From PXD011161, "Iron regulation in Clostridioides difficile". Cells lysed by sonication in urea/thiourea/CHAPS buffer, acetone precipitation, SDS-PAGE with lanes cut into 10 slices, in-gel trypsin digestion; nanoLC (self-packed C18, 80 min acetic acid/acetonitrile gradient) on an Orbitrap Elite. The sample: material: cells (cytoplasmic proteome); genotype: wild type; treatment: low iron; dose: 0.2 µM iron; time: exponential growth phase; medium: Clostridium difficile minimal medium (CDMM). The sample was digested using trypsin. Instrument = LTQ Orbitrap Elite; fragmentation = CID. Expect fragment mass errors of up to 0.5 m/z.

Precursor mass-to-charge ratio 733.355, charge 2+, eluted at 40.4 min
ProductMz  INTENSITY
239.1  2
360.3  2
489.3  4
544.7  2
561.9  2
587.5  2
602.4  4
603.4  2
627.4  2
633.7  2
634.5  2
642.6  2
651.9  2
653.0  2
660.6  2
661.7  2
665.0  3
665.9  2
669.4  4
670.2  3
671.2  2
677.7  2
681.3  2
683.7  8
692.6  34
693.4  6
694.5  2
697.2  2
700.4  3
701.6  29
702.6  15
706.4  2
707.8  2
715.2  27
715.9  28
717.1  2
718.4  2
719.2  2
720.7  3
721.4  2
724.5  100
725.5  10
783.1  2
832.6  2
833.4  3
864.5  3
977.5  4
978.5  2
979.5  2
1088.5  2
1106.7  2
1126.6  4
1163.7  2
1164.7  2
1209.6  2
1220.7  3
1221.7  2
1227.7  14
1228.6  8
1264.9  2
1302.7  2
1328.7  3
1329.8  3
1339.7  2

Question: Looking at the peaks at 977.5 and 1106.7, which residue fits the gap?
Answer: Delta = 129.2; match: glutamate (E) (residue mass 129.0).

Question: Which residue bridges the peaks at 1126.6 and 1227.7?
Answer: The gap amounts to 101.1; the matching residue is threonine (T) at residue mass 101.0.

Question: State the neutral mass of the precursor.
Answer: Neutral mass: 1464.695 Da; formula: (m/z − 1.00728) × 2.

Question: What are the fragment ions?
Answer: {"y3": 360.3, "y4": 489.3, "y5": 602.4, "y5 iso1": 603.4, "y11 2+": 665.0, "precursor-H2O 2+": 724.5, "y7": 832.6, "b7": 864.5, "b8": 977.5, "b8 iso1": 978.5, "b9-H2O": 1088.5, "b9": 1106.7, "y9": 1126.6, "b10": 1220.7, "b10 iso1": 1221.7, "y10": 1227.7, "y10 iso1": 1228.6, "b11-NH3": 1302.7, "y11": 1328.7, "y11 iso1": 1329.8}

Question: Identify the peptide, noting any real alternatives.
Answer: HTTFM[+15.9949]TEIENVK
Assignment confidence: almost certain, 99%

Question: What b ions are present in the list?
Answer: b7, b8, b9 and b10.